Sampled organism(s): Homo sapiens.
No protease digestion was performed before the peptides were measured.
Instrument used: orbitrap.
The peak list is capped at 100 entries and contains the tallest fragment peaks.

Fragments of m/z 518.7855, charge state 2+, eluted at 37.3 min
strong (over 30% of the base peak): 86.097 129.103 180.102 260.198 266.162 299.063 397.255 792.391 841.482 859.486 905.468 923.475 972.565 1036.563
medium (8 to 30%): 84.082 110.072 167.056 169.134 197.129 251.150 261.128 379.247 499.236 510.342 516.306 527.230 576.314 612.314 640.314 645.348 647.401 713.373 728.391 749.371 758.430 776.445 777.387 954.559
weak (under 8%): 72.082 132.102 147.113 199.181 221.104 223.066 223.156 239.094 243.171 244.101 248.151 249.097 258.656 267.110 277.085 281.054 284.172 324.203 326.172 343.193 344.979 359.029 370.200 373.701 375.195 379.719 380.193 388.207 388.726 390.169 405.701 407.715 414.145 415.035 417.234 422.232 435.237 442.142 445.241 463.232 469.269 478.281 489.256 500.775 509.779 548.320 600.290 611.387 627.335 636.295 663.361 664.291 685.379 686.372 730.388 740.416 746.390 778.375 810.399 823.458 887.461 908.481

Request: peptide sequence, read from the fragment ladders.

Precursor neutral mass is 1035.556 Da (m/z 518.7855, charge state 2+).

Take water plus a proton (19.018) as the start and read the y series from the C-terminus:
y1 132.102: +113.084 = L/I
y2 260.198: +128.096 = K
y3 397.255: +137.057 = H
y4 510.342: +113.087 = L/I
y5 647.401: +137.059 = H
y6 776.445: +129.044 = E
y7 923.475: +147.030 = M(+15.99)
From: last y ion; to: whole peptide (MH+); difference: 113.09 = L/I

b series (read from the N-terminus; start 1.007, a proton):
b2 261.128: +260.121 = tentatively L/I + M(+15.99), or P + Y, order unknown
b3 390.169: +129.041 = E
b4 527.230: +137.061 = H
b5 640.314: +113.084 = L/I
b7 905.468: +265.154 = tentatively H + K, order unknown
From the final b ion to the whole peptide (MH+ minus water): 113.09 = L/I

The peptide assignment is LM(ox)EHIHKL, for which the calculated mass is 1035.554 Da. The steps do not tell L from I, so the letters chosen there are not shown by the ladders.

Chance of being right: 0.99
Peak identities: 84.08 (immonium K-NH3), 86.10 (immonium L/I), 110.07 (immonium H), 132.10 (y1), 197.13 (b2-CH4SO), 243.17 (y2-NH3), 260.20 (y2), 261.13 (b2), 324.20 (y5++), 326.17 (b3-CH4SO), 379.25 (y3-H2O), 379.72 (y6-H2O++), 380.19 (int(EHI)), 388.73 (y6++), 390.17 (b3), 397.26 (y3), 414.15 (int(M(ox)EH)), 463.23 (b4-CH4SO), 499.24 (a4), 509.78 (p-H2O++), 510.34 (y4), 516.31 (int(HIHK)), 527.23 (b4), 576.31 (b5-CH4SO), 640.31 (b5), 647.40 (y5), 713.37 (b6-CH4SO), 758.43 (y6-H2O), 776.45 (y6), 859.49 (y7-CH4SO), 887.46 (b7-H2O), 905.47 (b7), 923.48 (y7), 1036.56 (p)